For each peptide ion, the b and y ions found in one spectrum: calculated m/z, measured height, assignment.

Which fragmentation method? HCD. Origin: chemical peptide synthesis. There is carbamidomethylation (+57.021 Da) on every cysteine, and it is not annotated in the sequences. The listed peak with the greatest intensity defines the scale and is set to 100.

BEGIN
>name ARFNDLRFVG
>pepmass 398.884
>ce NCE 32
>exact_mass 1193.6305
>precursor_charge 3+
| peak_mz | Relative intensity | annotation |
| ---: | ---: | ---: |
| 175.108 | 2 | y2 |
| 228.146 | 9 | b2 |
| 302.646 | 2 | b5²⁺ |
| 375.214 | 3 | b3 |
| 437.238 | 100 | b7²⁺ |
| 478.277 | 26 | y4 |
| 489.257 | 10 | b4 |
| 510.772 | 12 | b8²⁺ |
| 560.307 | 1 | b9²⁺ |
| 591.361 | 10 | y5 |
| 604.284 | 55 | b5 |
| 706.388 | 3 | y6 |
| 717.368 | 11 | b6 |
END

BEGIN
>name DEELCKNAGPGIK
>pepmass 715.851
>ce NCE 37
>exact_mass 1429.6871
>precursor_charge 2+
| peak_mz | Relative intensity | annotation |
| ---: | ---: | ---: |
| 147.113 | 24 | y1 |
| 245.077 | 100 | b2 |
| 260.197 | 8 | y2 |
| 317.218 | 7 | y3 |
| 374.119 | 77 | b3 |
| 392.737 | 2 | y8²⁺ |
| 414.271 | 34 | y4 |
| 471.293 | 36 | y5 |
| 472.753 | 13 | y9²⁺ |
| 487.203 | 10 | b4 |
| 529.295 | 8 | y10²⁺ |
| 542.330 | 25 | y6 |
| 593.816 | 7 | y11²⁺ |
| 647.234 | 2 | b5 |
| 656.373 | 46 | y7 |
| 658.337 | 6 | y12²⁺ |
| 784.468 | 42 | y8 |
| 889.372 | 5 | b7 |
| 944.498 | 57 | y9 |
| 960.409 | 4 | b8 |
| 1017.431 | 6 | b9 |
| 1057.582 | 23 | y10 |
| 1171.505 | 2 | b11 |
| 1186.625 | 9 | y11 |
END

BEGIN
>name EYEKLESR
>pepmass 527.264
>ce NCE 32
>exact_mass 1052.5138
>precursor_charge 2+
| peak_mz | Relative intensity | annotation |
| ---: | ---: | ---: |
| 175.119 | 33 | y1 |
| 262.151 | 73 | y2 |
| 293.113 | 20 | b2 |
| 316.690 | 23 | y5²⁺ |
| 381.211 | 13 | y6²⁺ |
| 391.194 | 47 | y3 |
| 422.156 | 3 | b3 |
| 504.278 | 100 | y4 |
| 632.373 | 53 | y5 |
| 663.335 | 7 | b5 |
| 761.415 | 60 | y6 |
| 792.377 | 13 | b6 |
| 924.479 | 3 | y7 |
END